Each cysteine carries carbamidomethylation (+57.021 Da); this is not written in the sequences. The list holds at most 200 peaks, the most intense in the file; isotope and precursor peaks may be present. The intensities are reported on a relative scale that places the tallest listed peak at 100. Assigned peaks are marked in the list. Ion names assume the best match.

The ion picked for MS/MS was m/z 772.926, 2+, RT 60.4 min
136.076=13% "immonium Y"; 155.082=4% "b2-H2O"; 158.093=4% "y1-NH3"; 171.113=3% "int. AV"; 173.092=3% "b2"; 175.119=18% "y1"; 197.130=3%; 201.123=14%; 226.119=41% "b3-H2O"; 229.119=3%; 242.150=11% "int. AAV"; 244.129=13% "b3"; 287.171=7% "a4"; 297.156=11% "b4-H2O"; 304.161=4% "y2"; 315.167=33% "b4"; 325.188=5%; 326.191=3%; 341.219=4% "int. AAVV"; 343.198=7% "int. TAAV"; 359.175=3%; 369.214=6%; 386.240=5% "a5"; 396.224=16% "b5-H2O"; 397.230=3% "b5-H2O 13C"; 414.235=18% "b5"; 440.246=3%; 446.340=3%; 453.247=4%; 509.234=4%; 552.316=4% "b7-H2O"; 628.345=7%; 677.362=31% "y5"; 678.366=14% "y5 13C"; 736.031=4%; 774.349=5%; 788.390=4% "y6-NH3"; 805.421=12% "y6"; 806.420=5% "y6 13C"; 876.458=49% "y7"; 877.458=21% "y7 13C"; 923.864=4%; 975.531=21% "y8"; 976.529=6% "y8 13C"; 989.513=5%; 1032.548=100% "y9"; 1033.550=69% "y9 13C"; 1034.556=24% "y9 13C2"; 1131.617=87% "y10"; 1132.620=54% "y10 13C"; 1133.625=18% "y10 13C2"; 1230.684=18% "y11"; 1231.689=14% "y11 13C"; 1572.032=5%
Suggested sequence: ATAAVVGVAQPYLER (confidence 99%)
Formula: C69H113N19O21; Backbone bonds with an ion: 11 of 14; Taxon: Mus musculus; Order taken from the database: A1-T2, P11-L13

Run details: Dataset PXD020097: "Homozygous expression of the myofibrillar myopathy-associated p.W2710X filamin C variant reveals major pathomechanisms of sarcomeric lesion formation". Species: Mus musculus. Laser microdissection of type I and II soleus fiber sarcoplasm; formic acid lysis, reduction/alkylation, tryptic digestion; ~200 ng peptides on UltiMate 3000 nano LC coupled to Q Exactive, label-free DDA; Mascot search, spectral counting. Proteolysis was carried out with trypsin. Source instrument: Q Exactive.